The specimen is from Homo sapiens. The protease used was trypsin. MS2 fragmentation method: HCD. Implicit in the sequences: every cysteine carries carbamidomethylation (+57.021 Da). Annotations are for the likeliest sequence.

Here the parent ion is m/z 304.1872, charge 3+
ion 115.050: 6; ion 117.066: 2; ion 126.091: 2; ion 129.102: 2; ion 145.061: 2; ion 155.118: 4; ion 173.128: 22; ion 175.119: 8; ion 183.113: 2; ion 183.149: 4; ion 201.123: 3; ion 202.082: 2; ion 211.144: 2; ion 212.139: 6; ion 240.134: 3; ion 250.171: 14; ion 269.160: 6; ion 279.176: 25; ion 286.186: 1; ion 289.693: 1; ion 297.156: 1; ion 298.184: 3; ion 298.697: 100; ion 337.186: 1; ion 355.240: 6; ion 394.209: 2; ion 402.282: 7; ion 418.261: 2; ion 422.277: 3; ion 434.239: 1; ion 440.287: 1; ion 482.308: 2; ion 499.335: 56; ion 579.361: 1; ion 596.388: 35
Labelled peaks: b2 (115.05); internal GS-CO (117.07); internal GS (145.06); internal SL-CO (173.13); y1 (175.12); internal SL-H2O (183.11); internal LP-CO (183.15); internal SL (201.12); b3 (202.08); internal LP (211.14); y4++ (250.17); y2-NH3 (286.19); b4-H2O (297.16); precursor-H2O+++ (298.18); y5++ (298.70); y6++ (355.24); b5-H2O (394.21); y3 (402.28); y8-H2O++ (418.26); internal PPVK (422.28); y4-NH3 (482.31); y4 (499.34); y5-NH3 (579.36); y5 (596.39)
Sequences that fit:
#1 GGSLPPVKR (0.99)
Chemical formula: C40H71N13O11 | Theoretical neutral mass: 909.5396 Da | Protein: Metastasis-associated protein MTA1 (MTA1, Q13330) | Location: 637-645